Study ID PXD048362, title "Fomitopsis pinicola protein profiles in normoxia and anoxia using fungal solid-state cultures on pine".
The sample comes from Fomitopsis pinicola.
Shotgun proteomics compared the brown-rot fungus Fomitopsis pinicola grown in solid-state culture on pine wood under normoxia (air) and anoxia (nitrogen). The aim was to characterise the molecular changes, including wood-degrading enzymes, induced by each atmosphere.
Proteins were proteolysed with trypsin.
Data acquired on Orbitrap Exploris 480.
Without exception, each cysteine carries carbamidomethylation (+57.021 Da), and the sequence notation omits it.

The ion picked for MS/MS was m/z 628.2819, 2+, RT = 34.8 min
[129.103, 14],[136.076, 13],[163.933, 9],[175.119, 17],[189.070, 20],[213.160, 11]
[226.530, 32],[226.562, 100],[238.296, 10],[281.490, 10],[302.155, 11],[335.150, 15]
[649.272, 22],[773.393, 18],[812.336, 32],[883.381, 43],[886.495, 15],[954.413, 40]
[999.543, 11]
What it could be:
  MGIAAYNAECR (99%)
Modified residues: only the fixed ones
Monoisotopic mass: 1254.5485 Da
Precursor mass error: +0.6 ppm
Matched intensity: 48%
Cleavages seen: 7 of 10
Measured neutral mass: 1254.549 Da
Annotated peaks: 175.119 y1 +R; 335.150 y2 +C; 649.272 y5 +NAE; 812.336 y6 +Y; 883.381 y7 +A; 954.413 y8 +A; 189.070 b2 +MG; 302.155 b3 +I; 136.076 imm. Y